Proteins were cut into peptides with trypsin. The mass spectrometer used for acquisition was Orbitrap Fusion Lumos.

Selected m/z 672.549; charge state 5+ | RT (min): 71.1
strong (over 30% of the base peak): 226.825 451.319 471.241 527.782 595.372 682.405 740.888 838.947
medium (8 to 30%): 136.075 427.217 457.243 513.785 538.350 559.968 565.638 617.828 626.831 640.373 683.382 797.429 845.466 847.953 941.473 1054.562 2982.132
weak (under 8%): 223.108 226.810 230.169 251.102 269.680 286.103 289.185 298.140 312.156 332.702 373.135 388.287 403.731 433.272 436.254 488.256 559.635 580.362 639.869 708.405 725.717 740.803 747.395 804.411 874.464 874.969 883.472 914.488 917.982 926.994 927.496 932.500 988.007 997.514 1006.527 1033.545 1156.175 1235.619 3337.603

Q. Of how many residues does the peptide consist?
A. 27 residues in total.

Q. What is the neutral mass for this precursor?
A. 3357.709 Da. Working: subtract the proton mass 1.00728 from the m/z, then multiply by 5.

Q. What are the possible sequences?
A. [TMTpro]-QAQDGHLPTLDLTASTGISDTSYSGSK[TMTpro]
Match probability: 99%

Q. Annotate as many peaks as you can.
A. 740.888 [b11 2+]; 595.372 [y3]; 471.241 [b6 2+]; 451.319 [y1]; 682.405 [y4]; 527.782 [b7 2+]; 838.947 [b13-H2O 2+]; 797.429 [b12 2+]; 136.075 [immonium Y]; 538.350 [y2]; 1054.562 [b7]; 626.831 [b9 2+]; 847.953 [b13 2+]; 427.217 [internal-PTLD]; 845.466 [y5]; 941.473 [b6]; 617.828 [b9-H2O 2+]; 917.982 [b15-H2O 2+]; 874.969 [b14-H2O 2+ iso1]; 747.395 [b4]; 269.680 [y2 2+]; 883.472 [b14 2+]; 433.272 [b1]; 932.500 [y6]; 874.464 [b14-H2O 2+]; 914.488 [y6-H2O]; 804.411 [b5]; 223.108 [internal-SY-CO]; 927.496 [b15 2+ iso1]; 289.185 [y3-H2O 2+]; 332.702 [y4-H2O 2+]; 926.994 [b15 2+]; 1033.545 [y7]; 251.102 [internal-SY]

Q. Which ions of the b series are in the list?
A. b1, b4, b5, b6, b7, b9, b11, b12, b13, b14 and b15.

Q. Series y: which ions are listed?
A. y1, y2, y3, y4, y5, y6 and y7.